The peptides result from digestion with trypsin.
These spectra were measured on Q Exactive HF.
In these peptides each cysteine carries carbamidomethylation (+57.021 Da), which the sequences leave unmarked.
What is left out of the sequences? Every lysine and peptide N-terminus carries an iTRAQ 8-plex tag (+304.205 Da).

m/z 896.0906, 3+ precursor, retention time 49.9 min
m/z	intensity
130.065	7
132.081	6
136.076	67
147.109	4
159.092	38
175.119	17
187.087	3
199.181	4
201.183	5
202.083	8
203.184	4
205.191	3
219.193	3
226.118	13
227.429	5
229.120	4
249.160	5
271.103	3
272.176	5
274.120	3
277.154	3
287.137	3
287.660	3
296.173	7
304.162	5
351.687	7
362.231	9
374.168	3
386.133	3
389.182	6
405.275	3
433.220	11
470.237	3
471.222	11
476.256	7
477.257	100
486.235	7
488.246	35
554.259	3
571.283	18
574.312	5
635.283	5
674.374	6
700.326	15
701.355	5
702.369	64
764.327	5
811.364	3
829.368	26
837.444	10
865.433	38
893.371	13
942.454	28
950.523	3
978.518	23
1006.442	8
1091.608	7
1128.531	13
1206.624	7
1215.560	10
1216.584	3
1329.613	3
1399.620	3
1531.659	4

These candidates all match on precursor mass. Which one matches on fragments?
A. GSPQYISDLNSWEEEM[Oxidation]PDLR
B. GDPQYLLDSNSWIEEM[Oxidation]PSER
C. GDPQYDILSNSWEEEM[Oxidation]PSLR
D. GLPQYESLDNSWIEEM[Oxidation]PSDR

B, namely GDPQYLLDSNSWIEEM[Oxidation]PSER.

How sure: secure
Fragment matches: b2 477.257, imm. Y 136.076, b4 702.369, b5 865.433, imm. W 159.092, y4 488.246, y8-CH4SO 942.454, y7-CH4SO 829.368, b6 978.518, y5-CH4SO 571.283, y1 175.119, y6-CH4SO 700.326, internal PQ 226.118, y7 893.371, y9-CH4SO 1128.531, y4-NH3 471.222, y10-CH4SO 1215.560, a5 837.444, b1 362.231, y8 1006.442, internal SN 202.083, b8 1206.624, b7 1091.608, a4 674.374, internal PQY 389.182, y2 304.162, y6 764.327, y5 635.283, internal YL-CO 249.160, b3 574.312, y13-CH4SO 1531.659, internal LD 229.120, internal YL 277.154, y11-CH4SO 1329.613, internal SW 274.120, a6 950.523, y4-H2O 470.237, y3-NH3 374.168, y2-NH3 287.137